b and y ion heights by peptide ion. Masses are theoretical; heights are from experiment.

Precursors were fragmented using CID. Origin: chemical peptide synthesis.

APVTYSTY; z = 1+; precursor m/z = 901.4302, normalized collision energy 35
369.213;5 b(4)
532.277;24 b(5)
533.224;6 y(4)
619.309;9 b(6)
720.356;100 b(7)

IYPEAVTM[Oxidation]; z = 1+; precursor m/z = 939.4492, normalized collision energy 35
366.169;2 y(3)
437.206;6 y(4)
574.287;10 b(5)
663.302;100 y(6)
673.356;64 b(6)
774.403;14 b(7)
826.365;1 y(7)

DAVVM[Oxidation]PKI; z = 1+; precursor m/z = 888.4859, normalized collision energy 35
260.197;7 y(2)
286.140;11 b(3)
357.250;100 y(3)
385.208;13 b(4)
504.285;54 y(4)
532.244;43 b(5)
603.353;37 y(5)
629.296;3 b(6)
702.422;14 y(6)
757.391;14 b(7)
773.459;80 y(7)

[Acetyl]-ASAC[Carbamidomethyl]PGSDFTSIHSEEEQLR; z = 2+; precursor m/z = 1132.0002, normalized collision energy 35
416.262;6 y(3)
432.155;3 b(4)
545.304;9 y(4)
586.229;1 b(6)
673.261;1 b(7)
674.347;14 y(5)
687.293;5 b(13)²⁺
738.360;4 y(12)²⁺
788.288;3 b(8)
795.330;2 b(15)²⁺
795.873;1 y(13)²⁺
803.389;14 y(6)
839.389;6 y(14)²⁺
867.900;9 y(15)²⁺
890.421;50 y(7)
916.427;100 y(16)²⁺
924.373;1 b(17)²⁺
935.356;5 b(9)
988.402;4 b(18)²⁺
996.442;27 y(17)²⁺
1027.480;93 y(8)
1031.960;8 y(18)²⁺
1036.404;2 b(10)
1075.476;28 y(19)²⁺
1140.564;10 y(9)
1227.596;23 y(10)
1328.644;15 y(11)
1373.579;17 b(13)
1460.611;7 b(14)
1475.713;31 y(12)
1589.654;4 b(15)
1590.740;9 y(13)
1677.771;2 y(14)
1718.696;4 b(16)
1734.793;2 y(15)
1831.846;35 y(16)
1847.739;1 b(17)
1975.797;4 b(18)

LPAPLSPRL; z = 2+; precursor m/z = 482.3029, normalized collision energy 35
211.144;23 b(2)
282.181;31 b(3)
341.716;66 y(6)²⁺
377.235;40 y(7)²⁺
379.234;4 b(4)
385.256;7 y(3)
416.756;29 b(8)²⁺
425.761;100 y(8)²⁺
472.288;25 y(4)
492.318;2 b(5)
579.350;1 b(6)
585.372;13 y(5)
682.425;98 y(6)
753.462;39 y(7)
832.504;6 b(8)
850.515;4 y(8)

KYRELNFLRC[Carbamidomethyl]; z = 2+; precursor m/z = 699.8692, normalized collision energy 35
292.166;2 b(2)
335.150;6 y(2)
345.700;1 b(5)²⁺
448.234;19 y(3)
476.239;6 y(7)²⁺
532.798;14 b(8)²⁺
554.290;25 y(8)²⁺
577.309;13 b(4)
595.302;16 y(4)
610.849;100 b(9)²⁺
635.822;37 y(9)²⁺
690.393;32 b(5)
709.345;10 y(5)
804.436;15 b(6)
822.429;32 y(6)
951.505;58 b(7)
1064.589;24 b(8)
1107.573;3 y(8)
1220.690;4 b(9)

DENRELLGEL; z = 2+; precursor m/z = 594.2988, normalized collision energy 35
245.077;4 b(2)
261.145;3 y(2)
318.166;15 y(3)
359.120;1 b(3)
415.243;2 y(7)²⁺
431.250;18 y(4)
435.719;5 b(7)²⁺
464.230;6 b(8)²⁺
472.264;7 y(8)²⁺
515.221;31 b(4)
528.751;100 b(9)²⁺
536.785;8 y(9)²⁺
544.334;10 y(5)
644.263;6 b(5)
673.377;5 y(6)
757.348;30 b(6)
829.478;3 y(7)
870.432;69 b(7)
927.453;14 b(8)
943.521;8 y(8)
1056.496;14 b(9)